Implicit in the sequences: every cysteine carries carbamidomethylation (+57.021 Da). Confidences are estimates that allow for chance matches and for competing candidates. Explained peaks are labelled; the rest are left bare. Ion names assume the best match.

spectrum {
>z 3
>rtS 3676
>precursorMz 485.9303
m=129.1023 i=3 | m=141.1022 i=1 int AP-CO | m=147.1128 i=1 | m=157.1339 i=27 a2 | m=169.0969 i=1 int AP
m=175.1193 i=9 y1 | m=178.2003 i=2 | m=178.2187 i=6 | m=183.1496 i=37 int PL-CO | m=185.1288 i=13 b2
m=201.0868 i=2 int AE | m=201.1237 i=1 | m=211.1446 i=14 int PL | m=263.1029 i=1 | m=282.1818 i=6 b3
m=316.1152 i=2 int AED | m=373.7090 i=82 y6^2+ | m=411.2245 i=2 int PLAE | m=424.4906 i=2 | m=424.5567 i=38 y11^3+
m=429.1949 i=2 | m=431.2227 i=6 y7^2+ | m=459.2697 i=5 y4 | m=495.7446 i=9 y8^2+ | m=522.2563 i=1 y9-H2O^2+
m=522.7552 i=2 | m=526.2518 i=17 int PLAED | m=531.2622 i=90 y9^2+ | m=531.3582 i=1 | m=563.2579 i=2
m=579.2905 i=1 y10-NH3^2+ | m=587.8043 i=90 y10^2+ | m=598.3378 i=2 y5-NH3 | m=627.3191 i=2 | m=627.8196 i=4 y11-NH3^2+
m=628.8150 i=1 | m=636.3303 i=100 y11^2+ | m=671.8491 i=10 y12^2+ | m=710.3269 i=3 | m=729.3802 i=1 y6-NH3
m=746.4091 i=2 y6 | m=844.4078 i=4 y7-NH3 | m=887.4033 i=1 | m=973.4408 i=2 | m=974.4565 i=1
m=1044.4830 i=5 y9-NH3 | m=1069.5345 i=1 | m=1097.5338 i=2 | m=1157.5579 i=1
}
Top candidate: LAPLAEDMRGNLR
Match confidence: confident
Mods: none; Calculated mass: 1454.7664 Da; Intensity explained: 94%; Observed mass: 1454.769 Da; Order taken from the database: M8-R9, G10-L12

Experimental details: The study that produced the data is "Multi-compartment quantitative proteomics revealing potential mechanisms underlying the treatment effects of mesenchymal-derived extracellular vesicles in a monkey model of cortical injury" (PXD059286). Sample from Macaca mulatta. Digested with trypsin. The spectra come from Orbitrap Fusion Lumos, and fragmentation was by HCD.